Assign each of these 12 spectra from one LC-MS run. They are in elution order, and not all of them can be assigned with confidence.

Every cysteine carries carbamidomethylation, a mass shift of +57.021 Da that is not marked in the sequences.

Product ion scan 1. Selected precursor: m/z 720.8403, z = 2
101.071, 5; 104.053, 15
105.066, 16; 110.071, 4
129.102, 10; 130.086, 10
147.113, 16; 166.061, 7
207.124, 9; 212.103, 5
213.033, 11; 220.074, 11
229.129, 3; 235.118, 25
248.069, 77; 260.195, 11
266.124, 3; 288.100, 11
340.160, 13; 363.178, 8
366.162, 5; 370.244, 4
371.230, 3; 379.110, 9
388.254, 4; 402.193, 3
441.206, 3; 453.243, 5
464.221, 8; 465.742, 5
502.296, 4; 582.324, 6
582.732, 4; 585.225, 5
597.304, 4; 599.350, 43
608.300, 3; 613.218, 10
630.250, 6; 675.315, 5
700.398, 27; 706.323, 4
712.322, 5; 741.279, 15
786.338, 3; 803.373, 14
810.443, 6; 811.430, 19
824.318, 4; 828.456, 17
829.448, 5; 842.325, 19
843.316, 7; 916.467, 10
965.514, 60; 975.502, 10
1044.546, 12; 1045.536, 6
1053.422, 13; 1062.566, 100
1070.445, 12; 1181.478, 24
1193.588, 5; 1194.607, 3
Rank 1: SCMPHQTPNQIK 99%
Error: +0.8 ppm
Interpreted peaks:
101.071, 5 immonium Q; 104.053, 15 immonium M
105.066, 16 ?; 110.071, 4 immonium H
129.102, 10 y1-H2O; 130.086, 10 y1-NH3
147.113, 16 y1; 166.061, 7 ?
207.124, 9 int. PH-CO; 212.103, 5 int. PN
213.033, 11 ?; 220.074, 11 a2
229.129, 3 ?; 235.118, 25 int. PH
248.069, 77 b2; 260.195, 11 y2
266.124, 3 int. HQ; 288.100, 11 ?
340.160, 13 int. PNQ; 363.178, 8 int. PHQ
366.162, 5 ?; 370.244, 4 y3-H2O
371.230, 3 y3-NH3; 379.110, 9 b3
388.254, 4 y3; 402.193, 3 ?
441.206, 3 int. QTPN; 453.243, 5 int. PNQI
464.221, 8 int. PHQT; 465.742, 5 ?
502.296, 4 y4; 582.324, 6 y5-NH3
582.732, 4 b10-NH3(2+); 585.225, 5 a5
597.304, 4 y10(2+); 599.350, 43 y5
608.300, 3 ?; 613.218, 10 b5
630.250, 6 ?; 675.315, 5 int. PHQTPN
700.398, 27 y6; 706.323, 4 ?
712.322, 5 prec-NH3(2+); 741.279, 15 b6
786.338, 3 ?; 803.373, 14 ?
810.443, 6 y7-H2O; 811.430, 19 y7-NH3
824.318, 4 b7-H2O; 828.456, 17 y7
829.448, 5 ?; 842.325, 19 b7
843.316, 7 ?; 916.467, 10 ?
965.514, 60 y8; 975.502, 10 ?
1044.546, 12 y9-H2O; 1045.536, 6 y9-NH3
1053.422, 13 b9; 1062.566, 100 y9
1070.445, 12 ?; 1181.478, 24 b10
1193.588, 5 ?; 1194.607, 3 ?

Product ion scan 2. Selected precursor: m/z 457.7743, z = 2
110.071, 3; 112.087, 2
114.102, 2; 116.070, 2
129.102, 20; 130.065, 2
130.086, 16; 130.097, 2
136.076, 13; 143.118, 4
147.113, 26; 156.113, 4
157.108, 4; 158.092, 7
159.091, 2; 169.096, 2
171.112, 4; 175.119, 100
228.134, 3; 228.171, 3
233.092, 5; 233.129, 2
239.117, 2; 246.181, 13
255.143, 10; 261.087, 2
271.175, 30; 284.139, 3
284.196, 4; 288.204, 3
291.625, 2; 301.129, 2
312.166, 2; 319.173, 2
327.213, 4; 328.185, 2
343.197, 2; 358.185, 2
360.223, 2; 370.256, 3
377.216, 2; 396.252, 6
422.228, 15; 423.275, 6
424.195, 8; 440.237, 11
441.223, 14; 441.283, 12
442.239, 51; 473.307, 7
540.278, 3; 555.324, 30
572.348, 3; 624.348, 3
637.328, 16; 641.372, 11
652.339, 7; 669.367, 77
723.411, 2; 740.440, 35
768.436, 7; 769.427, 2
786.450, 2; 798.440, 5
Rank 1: RAVDLNVK 99%
Error: -0.5 ppm
Interpreted peaks:
110.071, 3 ?; 112.087, 2 immonium R-NH3
114.102, 2 ?; 116.070, 2 ?
129.102, 20 y1-H2O; 130.065, 2 ?
130.086, 16 y1-NH3; 130.097, 2 ?
136.076, 13 ?; 143.118, 4 int. AV-CO
147.113, 26 y1; 156.113, 4 ?
157.108, 4 ?; 158.092, 7 ?
159.091, 2 ?; 169.096, 2 ?
171.112, 4 int. AV; 175.119, 100 ?
228.134, 3 int. LN; 228.171, 3 y2-H2O
233.092, 5 ?; 233.129, 2 ?
239.117, 2 ?; 246.181, 13 y2
255.143, 10 ?; 261.087, 2 ?
271.175, 30 ?; 284.139, 3 ?
284.196, 4 ?; 288.204, 3 ?
291.625, 2 ?; 301.129, 2 ?
312.166, 2 ?; 319.173, 2 ?
327.213, 4 b3; 328.185, 2 int. VDL
343.197, 2 y3-NH3; 358.185, 2 ?
360.223, 2 y3; 370.256, 3 ?
377.216, 2 ?; 396.252, 6 ?
422.228, 15 ?; 423.275, 6 ?
424.195, 8 ?; 440.237, 11 ?
441.223, 14 ?; 441.283, 12 ?
442.239, 51 b4; 473.307, 7 y4
540.278, 3 ?; 555.324, 30 b5
572.348, 3 ?; 624.348, 3 ?
637.328, 16 ?; 641.372, 11 a6
652.339, 7 b6-NH3; 669.367, 77 b6
723.411, 2 ?; 740.440, 35 a7
768.436, 7 b7; 769.427, 2 ?
786.450, 2 ?; 798.440, 5 ?

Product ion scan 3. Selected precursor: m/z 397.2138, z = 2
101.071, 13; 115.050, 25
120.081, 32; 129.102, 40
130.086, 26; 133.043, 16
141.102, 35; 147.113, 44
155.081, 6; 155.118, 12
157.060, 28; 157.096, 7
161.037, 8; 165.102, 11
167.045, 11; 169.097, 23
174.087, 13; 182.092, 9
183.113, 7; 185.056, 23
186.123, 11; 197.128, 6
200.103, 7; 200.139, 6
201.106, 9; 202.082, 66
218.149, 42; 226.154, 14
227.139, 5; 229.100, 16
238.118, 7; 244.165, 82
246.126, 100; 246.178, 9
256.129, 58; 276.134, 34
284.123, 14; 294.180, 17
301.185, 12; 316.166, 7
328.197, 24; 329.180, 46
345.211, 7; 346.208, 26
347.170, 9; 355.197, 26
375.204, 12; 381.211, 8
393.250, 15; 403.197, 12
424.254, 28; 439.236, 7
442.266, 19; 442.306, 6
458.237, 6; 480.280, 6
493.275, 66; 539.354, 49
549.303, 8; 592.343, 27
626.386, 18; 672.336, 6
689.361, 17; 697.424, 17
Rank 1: SNVFQAK 99%
Error: +0.1 ppm
Interpreted peaks:
101.071, 13 immonium Q; 115.050, 25 ?
120.081, 32 immonium F; 129.102, 40 y1-H2O
130.086, 26 y1-NH3; 133.043, 16 ?
141.102, 35 ?; 147.113, 44 y1
155.081, 6 ?; 155.118, 12 ?
157.060, 28 ?; 157.096, 7 ?
161.037, 8 ?; 165.102, 11 ?
167.045, 11 ?; 169.097, 23 ?
174.087, 13 a2; 182.092, 9 ?
183.113, 7 ?; 185.056, 23 b2-NH3
186.123, 11 ?; 197.128, 6 ?
200.103, 7 ?; 200.139, 6 y2-H2O
201.106, 9 ?; 202.082, 66 b2
218.149, 42 y2; 226.154, 14 ?
227.139, 5 ?; 229.100, 16 ?
238.118, 7 ?; 244.165, 82 ?
246.126, 100 ?; 246.178, 9 ?
256.129, 58 ?; 276.134, 34 ?
284.123, 14 b3-NH3; 294.180, 17 ?
301.185, 12 ?; 316.166, 7 ?
328.197, 24 y3-H2O; 329.180, 46 y3-NH3
345.211, 7 ?; 346.208, 26 y3
347.170, 9 int. FQA; 355.197, 26 ?
375.204, 12 int. VFQ; 381.211, 8 ?
393.250, 15 ?; 403.197, 12 ?
424.254, 28 ?; 439.236, 7 ?
442.266, 19 ?; 442.306, 6 ?
458.237, 6 ?; 480.280, 6 ?
493.275, 66 y4; 539.354, 49 ?
549.303, 8 ?; 592.343, 27 y5
626.386, 18 ?; 672.336, 6 ?
689.361, 17 y6-NH3; 697.424, 17 ?

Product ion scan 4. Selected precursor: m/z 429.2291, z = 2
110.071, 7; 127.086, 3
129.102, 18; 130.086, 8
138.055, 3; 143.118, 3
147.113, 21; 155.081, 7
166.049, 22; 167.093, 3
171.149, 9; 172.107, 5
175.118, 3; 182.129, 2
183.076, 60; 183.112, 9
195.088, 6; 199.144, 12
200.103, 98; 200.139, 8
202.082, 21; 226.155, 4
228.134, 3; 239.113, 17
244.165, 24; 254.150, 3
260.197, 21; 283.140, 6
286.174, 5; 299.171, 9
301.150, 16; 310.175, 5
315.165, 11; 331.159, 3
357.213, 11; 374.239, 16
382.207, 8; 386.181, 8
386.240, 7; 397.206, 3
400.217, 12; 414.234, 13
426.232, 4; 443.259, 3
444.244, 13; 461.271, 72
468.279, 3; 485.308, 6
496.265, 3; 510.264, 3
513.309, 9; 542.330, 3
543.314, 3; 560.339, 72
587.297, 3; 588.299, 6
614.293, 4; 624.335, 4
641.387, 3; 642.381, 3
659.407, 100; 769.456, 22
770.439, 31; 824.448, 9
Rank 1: THFLDPK 85%
Error: -0.8 ppm
Interpreted peaks:
110.071, 7 immonium H; 127.086, 3 ?
129.102, 18 y1-H2O; 130.086, 8 y1-NH3
138.055, 3 ?; 143.118, 3 ?
147.113, 21 y1; 155.081, 7 ?
166.049, 22 ?; 167.093, 3 ?
171.149, 9 ?; 172.107, 5 ?
175.118, 3 ?; 182.129, 2 ?
183.076, 60 ?; 183.112, 9 ?
195.088, 6 ?; 199.144, 12 ?
200.103, 98 ?; 200.139, 8 ?
202.082, 21 ?; 226.155, 4 y2-H2O
228.134, 3 ?; 239.113, 17 b2
244.165, 24 y2; 254.150, 3 ?
260.197, 21 ?; 283.140, 6 ?
286.174, 5 ?; 299.171, 9 ?
301.150, 16 ?; 310.175, 5 y5(2+)
315.165, 11 ?; 331.159, 3 ?
357.213, 11 ?; 374.239, 16 ?
382.207, 8 ?; 386.181, 8 b3
386.240, 7 ?; 397.206, 3 ?
400.217, 12 ?; 414.234, 13 ?
426.232, 4 ?; 443.259, 3 ?
444.244, 13 ?; 461.271, 72 ?
468.279, 3 ?; 485.308, 6 ?
496.265, 3 ?; 510.264, 3 ?
513.309, 9 ?; 542.330, 3 ?
543.314, 3 ?; 560.339, 72 ?
587.297, 3 ?; 588.299, 6 ?
614.293, 4 b5; 624.335, 4 ?
641.387, 3 ?; 642.381, 3 ?
659.407, 100 ?; 769.456, 22 ?
770.439, 31 ?; 824.448, 9 ?

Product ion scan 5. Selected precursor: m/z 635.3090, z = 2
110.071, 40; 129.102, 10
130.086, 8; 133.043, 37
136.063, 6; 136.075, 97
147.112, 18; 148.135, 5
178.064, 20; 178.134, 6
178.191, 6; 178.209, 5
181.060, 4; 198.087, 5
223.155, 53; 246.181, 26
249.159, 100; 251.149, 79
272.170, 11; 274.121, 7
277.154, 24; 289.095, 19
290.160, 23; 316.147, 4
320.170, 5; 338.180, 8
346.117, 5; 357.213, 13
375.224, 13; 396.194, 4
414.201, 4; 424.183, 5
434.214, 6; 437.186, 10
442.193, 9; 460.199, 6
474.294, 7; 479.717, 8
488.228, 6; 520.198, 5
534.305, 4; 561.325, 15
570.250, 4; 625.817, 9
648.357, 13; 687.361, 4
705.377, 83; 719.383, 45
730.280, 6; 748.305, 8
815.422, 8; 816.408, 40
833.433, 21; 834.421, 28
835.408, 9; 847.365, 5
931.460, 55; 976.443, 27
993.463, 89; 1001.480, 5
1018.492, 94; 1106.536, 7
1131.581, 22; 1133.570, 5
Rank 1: YLCQGSSVEVK 99%
Error: -2.9 ppm
Interpreted peaks:
110.071, 40 ?; 129.102, 10 y1-H2O
130.086, 8 y1-NH3; 133.043, 37 immonium C(cam)
136.063, 6 ?; 136.075, 97 immonium Y
147.112, 18 y1; 148.135, 5 ?
178.064, 20 ?; 178.134, 6 ?
178.191, 6 ?; 178.209, 5 ?
181.060, 4 ?; 198.087, 5 ?
223.155, 53 ?; 246.181, 26 y2
249.159, 100 a2; 251.149, 79 ?
272.170, 11 ?; 274.121, 7 int. LC
277.154, 24 b2; 289.095, 19 int. CQ
290.160, 23 ?; 316.147, 4 ?
320.170, 5 ?; 338.180, 8 ?
346.117, 5 int. CQG; 357.213, 13 y3-H2O
375.224, 13 y3; 396.194, 4 ?
414.201, 4 ?; 424.183, 5 ?
434.214, 6 ?; 437.186, 10 b3
442.193, 9 ?; 460.199, 6 ?
474.294, 7 y4; 479.717, 8 ?
488.228, 6 y9-H2O(2+); 520.198, 5 ?
534.305, 4 ?; 561.325, 15 y5
570.250, 4 ?; 625.817, 9 ?
648.357, 13 y6; 687.361, 4 y7-H2O
705.377, 83 y7; 719.383, 45 ?
730.280, 6 ?; 748.305, 8 ?
815.422, 8 y8-H2O; 816.408, 40 y8-NH3
833.433, 21 y8; 834.421, 28 ?
835.408, 9 ?; 847.365, 5 ?
931.460, 55 ?; 976.443, 27 y9-NH3
993.463, 89 y9; 1001.480, 5 ?
1018.492, 94 ?; 1106.536, 7 y10
1131.581, 22 ?; 1133.570, 5 ?

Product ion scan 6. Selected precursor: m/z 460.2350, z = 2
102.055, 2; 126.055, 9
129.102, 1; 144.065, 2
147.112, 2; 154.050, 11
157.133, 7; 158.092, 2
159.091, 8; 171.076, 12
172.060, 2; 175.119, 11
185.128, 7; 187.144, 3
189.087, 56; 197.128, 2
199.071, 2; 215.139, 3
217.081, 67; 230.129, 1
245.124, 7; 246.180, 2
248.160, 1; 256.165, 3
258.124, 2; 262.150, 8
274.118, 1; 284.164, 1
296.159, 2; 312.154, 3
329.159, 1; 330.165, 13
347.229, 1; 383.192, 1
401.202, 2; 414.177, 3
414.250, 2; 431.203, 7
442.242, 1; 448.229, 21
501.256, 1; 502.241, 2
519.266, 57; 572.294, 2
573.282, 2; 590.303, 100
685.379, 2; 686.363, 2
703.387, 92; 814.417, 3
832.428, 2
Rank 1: SELAAWSR 99%
Error: -0.5 ppm
Interpreted peaks:
102.055, 2 immonium E; 126.055, 9 ?
129.102, 1 ?; 144.065, 2 ?
147.112, 2 ?; 154.050, 11 ?
157.133, 7 int. LA-CO; 158.092, 2 y1-NH3
159.091, 8 immonium W; 171.076, 12 ?
172.060, 2 ?; 175.119, 11 y1
185.128, 7 int. LA; 187.144, 3 ?
189.087, 56 a2; 197.128, 2 ?
199.071, 2 b2-H2O; 215.139, 3 ?
217.081, 67 b2; 230.129, 1 int. AW-CO
245.124, 7 y2-NH3; 246.180, 2 ?
248.160, 1 ?; 256.165, 3 int. LAA
258.124, 2 int. AW; 262.150, 8 y2
274.118, 1 int. WS; 284.164, 1 ?
296.159, 2 ?; 312.154, 3 b3-H2O
329.159, 1 int. AAW; 330.165, 13 b3
347.229, 1 ?; 383.192, 1 b4-H2O
401.202, 2 b4; 414.177, 3 ?
414.250, 2 ?; 431.203, 7 y3-NH3
442.242, 1 int. LAAW; 448.229, 21 y3
501.256, 1 y4-H2O; 502.241, 2 y4-NH3
519.266, 57 y4; 572.294, 2 y5-H2O
573.282, 2 y5-NH3; 590.303, 100 y5
685.379, 2 y6-H2O; 686.363, 2 y6-NH3
703.387, 92 y6; 814.417, 3 y7-H2O
832.428, 2 y7

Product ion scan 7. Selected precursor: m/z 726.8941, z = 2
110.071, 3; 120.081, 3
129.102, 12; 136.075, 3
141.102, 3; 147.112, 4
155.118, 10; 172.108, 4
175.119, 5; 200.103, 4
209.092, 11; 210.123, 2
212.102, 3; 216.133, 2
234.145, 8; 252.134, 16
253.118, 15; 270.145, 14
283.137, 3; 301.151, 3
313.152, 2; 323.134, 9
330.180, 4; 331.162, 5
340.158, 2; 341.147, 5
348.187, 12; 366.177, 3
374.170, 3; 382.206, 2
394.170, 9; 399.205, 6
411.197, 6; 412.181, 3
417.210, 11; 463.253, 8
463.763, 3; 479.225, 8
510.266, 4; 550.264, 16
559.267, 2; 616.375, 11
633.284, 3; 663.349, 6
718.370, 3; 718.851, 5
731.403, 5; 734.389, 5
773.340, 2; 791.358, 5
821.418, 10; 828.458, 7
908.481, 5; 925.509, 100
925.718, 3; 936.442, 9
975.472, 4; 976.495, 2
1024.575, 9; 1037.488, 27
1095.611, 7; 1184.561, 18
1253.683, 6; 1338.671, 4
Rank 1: QAGTAVPPDVQTLR 99%
Error: +0.3 ppm
Interpreted peaks:
110.071, 3 ?; 120.081, 3 ?
129.102, 12 ?; 136.075, 3 ?
141.102, 3 ?; 147.112, 4 ?
155.118, 10 ?; 172.108, 4 a2
175.119, 5 y1; 200.103, 4 b2
209.092, 11 ?; 210.123, 2 ?
212.102, 3 ?; 216.133, 2 ?
234.145, 8 ?; 252.134, 16 ?
253.118, 15 ?; 270.145, 14 ?
283.137, 3 ?; 301.151, 3 int. AGTA
313.152, 2 ?; 323.134, 9 ?
330.180, 4 ?; 331.162, 5 ?
340.158, 2 b4-H2O; 341.147, 5 b4-NH3
348.187, 12 ?; 366.177, 3 ?
374.170, 3 ?; 382.206, 2 ?
394.170, 9 ?; 399.205, 6 ?
411.197, 6 b5-H2O; 412.181, 3 b5-NH3
417.210, 11 ?; 463.253, 8 y8(2+)
463.763, 3 ?; 479.225, 8 ?
510.266, 4 b6-H2O; 550.264, 16 ?
559.267, 2 ?; 616.375, 11 y5
633.284, 3 ?; 663.349, 6 ?
718.370, 3 ?; 718.851, 5 ?
731.403, 5 y6; 734.389, 5 ?
773.340, 2 ?; 791.358, 5 ?
821.418, 10 ?; 828.458, 7 y7
908.481, 5 y8-NH3; 925.509, 100 y8
925.718, 3 ?; 936.442, 9 ?
975.472, 4 ?; 976.495, 2 ?
1024.575, 9 y9; 1037.488, 27 ?
1095.611, 7 y10; 1184.561, 18 ?
1253.683, 6 y12; 1338.671, 4 ?

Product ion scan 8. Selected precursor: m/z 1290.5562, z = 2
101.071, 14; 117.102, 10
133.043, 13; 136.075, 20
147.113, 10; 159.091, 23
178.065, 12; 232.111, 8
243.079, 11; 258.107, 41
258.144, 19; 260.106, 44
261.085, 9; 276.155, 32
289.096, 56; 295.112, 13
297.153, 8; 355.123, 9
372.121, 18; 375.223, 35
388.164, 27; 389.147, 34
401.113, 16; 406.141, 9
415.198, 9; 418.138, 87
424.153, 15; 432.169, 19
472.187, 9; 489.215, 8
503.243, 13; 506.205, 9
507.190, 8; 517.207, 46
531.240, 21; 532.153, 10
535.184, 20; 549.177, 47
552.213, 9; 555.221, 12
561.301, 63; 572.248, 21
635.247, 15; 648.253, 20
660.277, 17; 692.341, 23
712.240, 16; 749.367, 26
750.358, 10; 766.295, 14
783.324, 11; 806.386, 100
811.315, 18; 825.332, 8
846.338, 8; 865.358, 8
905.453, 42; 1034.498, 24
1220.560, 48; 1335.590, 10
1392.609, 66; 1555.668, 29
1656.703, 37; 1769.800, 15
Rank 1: VCQEMYLTYGDGEEVGGMWVEK 99%
Error: -1.6 ppm
Interpreted peaks:
101.071, 14 immonium Q; 117.102, 10 ?
133.043, 13 immonium C(cam); 136.075, 20 immonium Y
147.113, 10 y1; 159.091, 23 immonium W
178.065, 12 ?; 232.111, 8 a2
243.079, 11 ?; 258.107, 41 int. QE
258.144, 19 y2-H2O; 260.106, 44 b2
261.085, 9 ?; 276.155, 32 y2
289.096, 56 int. CQ; 295.112, 13 int. MY
297.153, 8 ?; 355.123, 9 ?
372.121, 18 ?; 375.223, 35 y3
388.164, 27 b3; 389.147, 34 int. QEM
401.113, 16 ?; 406.141, 9 int. EMY-H2O
415.198, 9 int. WVE; 418.138, 87 int. CQE
424.153, 15 int. EMY; 432.169, 19 int. GGMW
472.187, 9 ?; 489.215, 8 a4
503.243, 13 ?; 506.205, 9 ?
507.190, 8 ?; 517.207, 46 b4
531.240, 21 ?; 532.153, 10 ?
535.184, 20 ?; 549.177, 47 int. CQEM
552.213, 9 int. QEMY; 555.221, 12 ?
561.301, 63 y4; 572.248, 21 ?
635.247, 15 ?; 648.253, 20 b5
660.277, 17 ?; 692.341, 23 y5
712.240, 16 ?; 749.367, 26 y6
750.358, 10 ?; 766.295, 14 ?
783.324, 11 ?; 806.386, 100 y7
811.315, 18 b6; 825.332, 8 ?
846.338, 8 ?; 865.358, 8 ?
905.453, 42 y8; 1034.498, 24 y9
1220.560, 48 y11; 1335.590, 10 y12
1392.609, 66 y13; 1555.668, 29 y14
1656.703, 37 y15; 1769.800, 15 y16

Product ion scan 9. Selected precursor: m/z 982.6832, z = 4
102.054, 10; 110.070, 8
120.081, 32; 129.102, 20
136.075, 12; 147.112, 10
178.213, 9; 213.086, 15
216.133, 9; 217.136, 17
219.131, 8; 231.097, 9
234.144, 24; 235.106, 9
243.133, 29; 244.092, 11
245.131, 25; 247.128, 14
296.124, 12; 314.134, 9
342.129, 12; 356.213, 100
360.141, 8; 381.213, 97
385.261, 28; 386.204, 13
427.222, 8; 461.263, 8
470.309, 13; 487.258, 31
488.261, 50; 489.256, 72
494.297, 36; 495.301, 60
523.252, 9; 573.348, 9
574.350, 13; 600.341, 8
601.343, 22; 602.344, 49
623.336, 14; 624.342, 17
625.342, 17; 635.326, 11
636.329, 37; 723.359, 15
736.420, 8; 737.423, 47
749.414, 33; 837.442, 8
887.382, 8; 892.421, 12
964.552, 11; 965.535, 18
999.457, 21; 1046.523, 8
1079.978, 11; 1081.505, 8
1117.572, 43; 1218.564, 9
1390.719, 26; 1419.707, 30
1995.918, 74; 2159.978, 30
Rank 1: ETEETPSELSFQDFEYPDYDDYRAEAFLHQQK 60%
Interpreted peaks:
102.054, 10 a1; 110.070, 8 immonium H
120.081, 32 immonium F; 129.102, 20 y1-H2O
136.075, 12 immonium Y; 147.112, 10 y1
178.213, 9 ?; 213.086, 15 b2-H2O
216.133, 9 ?; 217.136, 17 ?
219.131, 8 ?; 231.097, 9 b2
234.144, 24 ?; 235.106, 9 ?
243.133, 29 ?; 244.092, 11 ?
245.131, 25 ?; 247.128, 14 ?
296.124, 12 ?; 314.134, 9 ?
342.129, 12 b3-H2O; 356.213, 100 ?
360.141, 8 b3; 381.213, 97 ?
385.261, 28 ?; 386.204, 13 y3-NH3
427.222, 8 ?; 461.263, 8 ?
470.309, 13 ?; 487.258, 31 ?
488.261, 50 ?; 489.256, 72 ?
494.297, 36 ?; 495.301, 60 ?
523.252, 9 ?; 573.348, 9 ?
574.350, 13 ?; 600.341, 8 ?
601.343, 22 ?; 602.344, 49 ?
623.336, 14 ?; 624.342, 17 ?
625.342, 17 ?; 635.326, 11 ?
636.329, 37 ?; 723.359, 15 ?
736.420, 8 ?; 737.423, 47 ?
749.414, 33 ?; 837.442, 8 ?
887.382, 8 ?; 892.421, 12 y14(2+)
964.552, 11 ?; 965.535, 18 ?
999.457, 21 ?; 1046.523, 8 ?
1079.978, 11 y17(2+); 1081.505, 8 ?
1117.572, 43 ?; 1218.564, 9 ?
1390.719, 26 y11; 1419.707, 30 ?
1995.918, 74 y16; 2159.978, 30 ?

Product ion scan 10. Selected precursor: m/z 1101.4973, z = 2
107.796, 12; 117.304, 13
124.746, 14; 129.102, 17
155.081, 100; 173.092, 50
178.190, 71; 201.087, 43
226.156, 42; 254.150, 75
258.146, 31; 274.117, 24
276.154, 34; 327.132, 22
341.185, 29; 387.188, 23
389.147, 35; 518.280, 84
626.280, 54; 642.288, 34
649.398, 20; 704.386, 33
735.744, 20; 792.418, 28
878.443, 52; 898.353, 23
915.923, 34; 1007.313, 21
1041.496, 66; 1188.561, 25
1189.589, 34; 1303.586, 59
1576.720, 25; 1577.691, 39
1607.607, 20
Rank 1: AEGDPGVSWDFYSSSVLEEK 90%
Error: -0.0 ppm
Interpreted peaks:
107.796, 12 ?; 117.304, 13 ?
124.746, 14 ?; 129.102, 17 y1-H2O
155.081, 100 int. PG; 173.092, 50 a2
178.190, 71 ?; 201.087, 43 b2
226.156, 42 ?; 254.150, 75 int. PGV
258.146, 31 y2-H2O; 274.117, 24 int. SW
276.154, 34 y2; 327.132, 22 ?
341.185, 29 ?; 387.188, 23 y3-H2O
389.147, 35 int. SWD; 518.280, 84 y4
626.280, 54 b7; 642.288, 34 int. PGVSWD
649.398, 20 ?; 704.386, 33 y6
735.744, 20 ?; 792.418, 28 ?
878.443, 52 y8; 898.353, 23 ?
915.923, 34 ?; 1007.313, 21 ?
1041.496, 66 y9; 1188.561, 25 y10
1189.589, 34 ?; 1303.586, 59 y11
1576.720, 25 y13; 1577.691, 39 ?
1607.607, 20 ?

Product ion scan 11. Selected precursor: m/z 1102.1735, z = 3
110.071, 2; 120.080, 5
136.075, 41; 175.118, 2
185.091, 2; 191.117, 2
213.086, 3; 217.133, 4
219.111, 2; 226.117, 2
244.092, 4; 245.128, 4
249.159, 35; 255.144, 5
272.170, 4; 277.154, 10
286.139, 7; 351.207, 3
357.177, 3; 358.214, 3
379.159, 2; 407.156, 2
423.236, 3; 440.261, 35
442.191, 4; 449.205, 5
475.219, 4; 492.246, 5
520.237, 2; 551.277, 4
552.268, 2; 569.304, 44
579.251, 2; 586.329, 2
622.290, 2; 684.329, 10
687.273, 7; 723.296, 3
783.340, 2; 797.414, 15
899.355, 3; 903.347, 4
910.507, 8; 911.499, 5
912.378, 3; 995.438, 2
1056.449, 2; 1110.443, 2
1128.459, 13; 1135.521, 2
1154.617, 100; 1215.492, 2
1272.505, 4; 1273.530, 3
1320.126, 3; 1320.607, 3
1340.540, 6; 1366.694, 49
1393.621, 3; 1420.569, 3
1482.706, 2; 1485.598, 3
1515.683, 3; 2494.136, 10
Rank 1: YLGDAFGSPQTDHGFETDPDPFLLDEPAPR 90%
Error: -0.3 ppm
Interpreted peaks:
110.071, 2 immonium H; 120.080, 5 immonium F
136.075, 41 immonium Y; 175.118, 2 y1
185.091, 2 int. SP; 191.117, 2 int. AF-CO
213.086, 3 int. DP; 217.133, 4 int. PF-CO
219.111, 2 int. AF; 226.117, 2 int. PQ
244.092, 4 int. GDA; 245.128, 4 int. PF
249.159, 35 a2; 255.144, 5 y2-NH3
272.170, 4 y2; 277.154, 10 b2
286.139, 7 int. LGD; 351.207, 3 ?
357.177, 3 int. LGDA; 358.214, 3 int. PFL
379.159, 2 ?; 407.156, 2 ?
423.236, 3 y4-NH3; 440.261, 35 y4
442.191, 4 int. PQTD; 449.205, 5 b4
475.219, 4 ?; 492.246, 5 a5
520.237, 2 b5; 551.277, 4 ?
552.268, 2 ?; 569.304, 44 y5
579.251, 2 int. PQTDH; 586.329, 2 ?
622.290, 2 ?; 684.329, 10 y6
687.273, 7 ?; 723.296, 3 ?
783.340, 2 ?; 797.414, 15 y7
899.355, 3 ?; 903.347, 4 ?
910.507, 8 ?; 911.499, 5 ?
912.378, 3 ?; 995.438, 2 ?
1056.449, 2 ?; 1110.443, 2 ?
1128.459, 13 ?; 1135.521, 2 ?
1154.617, 100 y10; 1215.492, 2 ?
1272.505, 4 ?; 1273.530, 3 ?
1320.126, 3 ?; 1320.607, 3 ?
1340.540, 6 ?; 1366.694, 49 y12
1393.621, 3 ?; 1420.569, 3 ?
1482.706, 2 ?; 1485.598, 3 ?
1515.683, 3 ?; 2494.136, 10 y22

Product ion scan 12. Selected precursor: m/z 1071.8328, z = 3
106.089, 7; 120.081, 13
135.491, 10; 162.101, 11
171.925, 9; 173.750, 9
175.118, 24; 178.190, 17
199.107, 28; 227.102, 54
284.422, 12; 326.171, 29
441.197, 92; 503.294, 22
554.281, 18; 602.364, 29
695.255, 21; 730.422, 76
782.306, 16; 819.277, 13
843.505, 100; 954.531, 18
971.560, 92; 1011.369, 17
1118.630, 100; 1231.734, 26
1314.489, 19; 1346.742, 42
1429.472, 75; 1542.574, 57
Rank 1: TSDDGGDSPEHDTDIPEVDLFQLQVNTLR 90%
Error: +0.6 ppm
Interpreted peaks:
106.089, 7 ?; 120.081, 13 immonium F
135.491, 10 ?; 162.101, 11 ?
171.925, 9 ?; 173.750, 9 ?
175.118, 24 y1; 178.190, 17 ?
199.107, 28 int. PE-CO; 227.102, 54 int. PE
284.422, 12 ?; 326.171, 29 int. DIP
441.197, 92 int. PEVD; 503.294, 22 y4
554.281, 18 int. PEVDL; 602.364, 29 y5
695.255, 21 ?; 730.422, 76 y6
782.306, 16 ?; 819.277, 13 ?
843.505, 100 y7; 954.531, 18 y8-NH3
971.560, 92 y8; 1011.369, 17 ?
1118.630, 100 y9; 1231.734, 26 y10
1314.489, 19 b13; 1346.742, 42 y11
1429.472, 75 b14; 1542.574, 57 b15

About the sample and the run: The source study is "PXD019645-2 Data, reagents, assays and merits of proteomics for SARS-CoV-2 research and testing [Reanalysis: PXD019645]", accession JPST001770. Proteolysis was carried out with trypsin. Mass spectrometer: Orbitrap Fusion Lumos.